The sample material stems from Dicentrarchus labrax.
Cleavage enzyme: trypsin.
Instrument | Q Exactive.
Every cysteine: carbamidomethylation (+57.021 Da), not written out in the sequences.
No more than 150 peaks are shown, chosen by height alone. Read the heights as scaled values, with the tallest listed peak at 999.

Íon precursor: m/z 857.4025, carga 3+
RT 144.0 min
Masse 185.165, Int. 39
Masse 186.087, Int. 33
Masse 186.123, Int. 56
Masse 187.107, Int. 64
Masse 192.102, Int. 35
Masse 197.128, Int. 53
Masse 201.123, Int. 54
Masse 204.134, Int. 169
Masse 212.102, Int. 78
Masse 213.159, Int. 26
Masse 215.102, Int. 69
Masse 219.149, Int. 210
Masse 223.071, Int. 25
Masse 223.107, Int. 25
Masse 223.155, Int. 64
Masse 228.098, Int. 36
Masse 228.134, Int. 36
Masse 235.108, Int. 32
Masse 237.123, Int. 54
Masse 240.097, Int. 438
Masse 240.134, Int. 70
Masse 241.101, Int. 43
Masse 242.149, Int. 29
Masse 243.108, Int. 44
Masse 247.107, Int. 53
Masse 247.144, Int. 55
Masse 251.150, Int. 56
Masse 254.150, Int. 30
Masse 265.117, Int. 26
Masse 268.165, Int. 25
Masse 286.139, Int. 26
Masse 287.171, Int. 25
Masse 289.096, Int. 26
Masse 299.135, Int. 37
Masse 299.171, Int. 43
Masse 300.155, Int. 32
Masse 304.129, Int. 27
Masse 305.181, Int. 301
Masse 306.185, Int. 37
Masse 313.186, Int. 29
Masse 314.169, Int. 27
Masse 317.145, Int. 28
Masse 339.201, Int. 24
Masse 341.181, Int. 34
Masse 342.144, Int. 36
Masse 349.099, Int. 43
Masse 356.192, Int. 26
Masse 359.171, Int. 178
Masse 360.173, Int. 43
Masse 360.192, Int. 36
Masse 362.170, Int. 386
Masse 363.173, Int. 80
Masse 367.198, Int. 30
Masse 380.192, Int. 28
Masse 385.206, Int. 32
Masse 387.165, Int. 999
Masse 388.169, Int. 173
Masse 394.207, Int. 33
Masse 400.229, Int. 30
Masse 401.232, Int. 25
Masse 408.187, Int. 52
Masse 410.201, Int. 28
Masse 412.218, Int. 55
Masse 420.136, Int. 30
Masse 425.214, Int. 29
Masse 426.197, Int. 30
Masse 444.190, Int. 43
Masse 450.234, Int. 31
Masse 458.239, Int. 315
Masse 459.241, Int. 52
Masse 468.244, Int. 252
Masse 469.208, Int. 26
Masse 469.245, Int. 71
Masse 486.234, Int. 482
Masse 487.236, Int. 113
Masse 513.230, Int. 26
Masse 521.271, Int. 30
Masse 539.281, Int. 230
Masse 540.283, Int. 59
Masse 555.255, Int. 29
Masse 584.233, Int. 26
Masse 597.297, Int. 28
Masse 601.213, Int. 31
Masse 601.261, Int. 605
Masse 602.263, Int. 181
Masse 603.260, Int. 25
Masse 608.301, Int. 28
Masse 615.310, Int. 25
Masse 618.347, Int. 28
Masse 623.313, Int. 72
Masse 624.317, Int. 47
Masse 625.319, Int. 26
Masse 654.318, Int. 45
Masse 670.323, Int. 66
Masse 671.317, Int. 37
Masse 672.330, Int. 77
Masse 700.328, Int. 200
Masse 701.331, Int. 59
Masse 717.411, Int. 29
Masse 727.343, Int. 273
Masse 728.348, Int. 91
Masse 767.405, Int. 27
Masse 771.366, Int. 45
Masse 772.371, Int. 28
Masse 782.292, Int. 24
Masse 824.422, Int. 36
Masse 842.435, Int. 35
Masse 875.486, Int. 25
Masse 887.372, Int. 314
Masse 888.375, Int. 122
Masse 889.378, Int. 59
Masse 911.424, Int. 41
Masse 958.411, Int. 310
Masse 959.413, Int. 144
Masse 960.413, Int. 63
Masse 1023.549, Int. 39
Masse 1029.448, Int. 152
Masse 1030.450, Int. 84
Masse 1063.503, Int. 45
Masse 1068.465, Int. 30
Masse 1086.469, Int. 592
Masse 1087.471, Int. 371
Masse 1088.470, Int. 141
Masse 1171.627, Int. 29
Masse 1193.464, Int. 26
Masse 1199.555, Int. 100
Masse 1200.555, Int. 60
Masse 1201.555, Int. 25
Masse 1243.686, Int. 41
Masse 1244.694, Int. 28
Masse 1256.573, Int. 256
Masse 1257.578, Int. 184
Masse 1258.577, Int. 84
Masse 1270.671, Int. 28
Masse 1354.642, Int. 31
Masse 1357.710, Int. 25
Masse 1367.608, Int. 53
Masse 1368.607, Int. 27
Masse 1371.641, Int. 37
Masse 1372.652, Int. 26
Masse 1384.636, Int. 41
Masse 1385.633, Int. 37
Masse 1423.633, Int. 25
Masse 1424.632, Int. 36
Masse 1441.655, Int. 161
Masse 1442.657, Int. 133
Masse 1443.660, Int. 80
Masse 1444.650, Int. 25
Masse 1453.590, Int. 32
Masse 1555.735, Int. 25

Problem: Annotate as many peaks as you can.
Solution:
204.134  y2 +GK
305.181  y3 +T
468.244  y4 +Y
539.281  y5 +A
670.323  y6 +M
727.343  y7 +G
887.372  y8 +C
444.190  y8(2+)
958.411  y9 +A
1029.448  y10 +A
1086.469  y11 +G
1199.555  y12 +L
1256.573  y13 +G
1384.636  y14 +Q
1441.655  y15 +G
240.097  b2 +(-17.03)-QQ
387.165  b3 +F
486.234  b4 +V
601.261  b5 +D
700.328  b6 +V
771.366  b7 +A
1371.641  b14
186.123  y2-18
187.107  y2-17
287.171  y3-18
450.234  y4-18
521.271  y5-18
1068.465  y11-18
1367.608  y14-17
1423.633  y15-18
1424.632  y15-17
223.071  b2-17
469.208  b4-17
584.233  b5-17
911.424  b9-18
212.102  a2
359.171  a3
458.239  a4
672.330  a6
186.087  internal GQ
201.123  internal SL
215.102  internal VD
219.149  internal FV-28
228.134  internal GLG
235.108  internal AY
237.123  internal YT-28
242.149  internal LGA
243.108  internal GQG
247.107  internal YT-18
247.144  internal FV
265.117  internal YT
286.139  internal DVA
289.096  internal ACG
299.171  internal LGQ
313.186  internal LGAA
314.169  internal VDV
317.145  internal ATGS
349.099  internal CGM
356.192  internal LGQG
362.170  internal FVD
385.206  internal VDVA
420.136  internal ACGM
241.101  b2+i
306.185  y3+i
360.173  a3+i
363.173  internal FVD+i
388.169  b3+i
459.241  a4+i
469.245  y4+i
487.236  b4+i
540.283  y5+i
602.263  b5+i
701.331  b6+i
728.348  y7+i
772.371  b7+i
888.375  y8+i
889.378  y8+2i
959.413  y9+i
960.413  y9+2i
1030.450  y10+i
1087.471  y11+i
1088.470  y11+2i
1200.555  y12+i
1201.555  y12+2i
1257.578  y13+i
1258.577  y13+2i
1368.607  y14-17+i
1372.652  b14+i
1385.633  y14+i
1442.657  y15+i
1443.660  y15+2i

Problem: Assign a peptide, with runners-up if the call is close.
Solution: (-17.03)-QQFVDVATGSLGQGLGAACGMAYTGK
Certainty: confident, 99%

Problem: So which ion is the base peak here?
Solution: The peak at m/z 387.165 belongs to b3, i.e. the first 3 residues (QQF), charge 1+.